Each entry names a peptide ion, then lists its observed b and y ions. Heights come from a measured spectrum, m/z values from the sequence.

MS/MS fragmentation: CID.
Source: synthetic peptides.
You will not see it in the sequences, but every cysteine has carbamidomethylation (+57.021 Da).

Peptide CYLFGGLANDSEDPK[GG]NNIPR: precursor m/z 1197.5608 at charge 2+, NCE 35
385.256 30 y3
437.185 90 b3
499.299 50 y4
584.254 20 b4
613.342 100 y5
698.297 30 b6
811.381 50 b7
855.480 40 y6
877.427 30 y15²⁺
882.418 50 b8
905.938 20 y16²⁺
952.532 999 y7
979.472 150 y17²⁺
996.461 30 b9
1036.014 100 y18²⁺
1067.559 160 y8
1111.488 70 b10
1283.634 150 y10
1327.562 20 b12
1398.661 70 y11
1442.589 190 b13
1512.704 100 y12
1583.741 100 y13
1696.825 10 y14
1753.846 30 y15
1781.780 20 b15
1810.868 60 y16

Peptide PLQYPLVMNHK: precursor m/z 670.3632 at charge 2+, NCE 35
211.144 80 b2
284.172 20 y2
339.203 370 b3
398.215 50 y3
419.734 20 y7²⁺
501.265 20 y8²⁺
502.266 330 b4
529.255 140 y4
565.295 140 y9²⁺
597.310 50 b10²⁺
599.319 40 b5
621.837 110 y10²⁺
628.324 70 y5
712.403 30 b6
741.408 30 y6
811.471 100 b7
838.460 999 y7
942.512 50 b8
1001.524 549 y8
1056.555 20 b9
1129.582 170 y9
1193.614 30 b10
1242.666 20 y10

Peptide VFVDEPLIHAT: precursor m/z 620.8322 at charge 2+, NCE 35
247.144 430 b2
326.195 20 y6²⁺
328.162 280 y3
346.213 130 b3
441.246 50 y4
461.239 130 b4
497.764 180 y9²⁺
525.785 110 b9²⁺
554.330 60 y5
561.303 150 b10²⁺
571.298 160 y10²⁺
590.282 350 b5
651.382 779 y6
687.335 30 b6
780.425 210 y7
800.419 50 b7
895.452 759 y8
913.503 340 b8
994.520 999 y9
1050.562 30 b9
1141.589 20 y10

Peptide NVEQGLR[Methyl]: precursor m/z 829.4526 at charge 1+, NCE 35
343.161 40 b3
359.240 60 y3
471.220 10 b4
487.299 999 y4
528.241 310 b5
616.341 70 y5
641.325 230 b6
715.410 70 y6

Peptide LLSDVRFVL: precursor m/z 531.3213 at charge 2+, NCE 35
227.175 250 b2
231.170 30 y2
314.207 30 b3
378.239 20 y3
416.240 30 b7²⁺
418.237 40 y7²⁺
429.234 50 b4
465.774 539 b8²⁺
474.779 529 y8²⁺
633.408 90 y5
684.404 40 b6
748.435 70 y6
831.472 90 b7
835.467 999 y7
930.541 130 b8
948.551 30 y8